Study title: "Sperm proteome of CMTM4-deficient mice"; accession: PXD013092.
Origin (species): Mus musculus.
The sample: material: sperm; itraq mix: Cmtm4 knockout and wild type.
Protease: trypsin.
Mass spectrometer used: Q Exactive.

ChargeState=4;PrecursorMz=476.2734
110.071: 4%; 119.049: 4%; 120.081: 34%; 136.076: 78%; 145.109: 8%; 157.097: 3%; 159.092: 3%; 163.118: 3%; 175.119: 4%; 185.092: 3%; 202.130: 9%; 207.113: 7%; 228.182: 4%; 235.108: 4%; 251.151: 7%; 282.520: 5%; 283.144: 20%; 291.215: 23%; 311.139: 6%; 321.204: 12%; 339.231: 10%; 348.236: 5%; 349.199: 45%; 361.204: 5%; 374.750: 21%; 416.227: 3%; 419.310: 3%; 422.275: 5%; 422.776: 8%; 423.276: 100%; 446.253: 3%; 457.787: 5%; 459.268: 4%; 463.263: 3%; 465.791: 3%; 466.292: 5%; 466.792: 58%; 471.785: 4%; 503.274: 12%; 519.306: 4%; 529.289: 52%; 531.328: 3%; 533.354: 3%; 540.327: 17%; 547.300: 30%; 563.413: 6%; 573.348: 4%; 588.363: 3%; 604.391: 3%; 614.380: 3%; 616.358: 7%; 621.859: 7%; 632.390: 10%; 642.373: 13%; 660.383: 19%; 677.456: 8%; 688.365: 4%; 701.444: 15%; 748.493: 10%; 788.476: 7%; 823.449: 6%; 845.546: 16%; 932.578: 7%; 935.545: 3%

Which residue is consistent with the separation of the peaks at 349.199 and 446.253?
The residue matching the gap of 97.054 is proline (P), residue mass 97.053.

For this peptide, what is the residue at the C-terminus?
K (lysine).

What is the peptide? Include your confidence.
(itraq4)-GFPTIYFSPANK(itraq4)K(itraq4) (fairly high, 90%)

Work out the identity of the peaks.
Imm-F 120.08; Imm-Y 136.08; intact tag 145.11; int SP-CO 157.10; int SP 185.09; b1 202.13; int FS-CO 207.11; int FS 235.11; y5+++ 282.52; int YF-CO 283.14; y1 291.22; int YF 311.14; a2 321.20; y3++ 339.23; b2 349.20; y4++ 374.75; y5++ 423.28; b3 446.25; y6-H2O++ 457.79; y6++ 466.79; a4 519.31; b4-H2O 529.29; y7++ 540.33; b4 547.30; y2 563.41; y8++ 621.86; a5 632.39; b5-H2O 642.37; b5 660.38; y3 677.46; y4 748.49; b6 823.45; y5 845.55; y6 932.58

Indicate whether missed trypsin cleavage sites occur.
The enzyme failed to cut after K12, giving a count of 1.

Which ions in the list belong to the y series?
y1, y2, y3, y4, y5, y6, y7 and y8.

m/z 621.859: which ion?
m/z 621.859 is assigned as y8++, that is, the last 8 residues (YFSPANKK), charge 2+.

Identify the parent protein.
Protein disulfide-isomerase A3 (Pdia3, P27773), residues 449 to 461.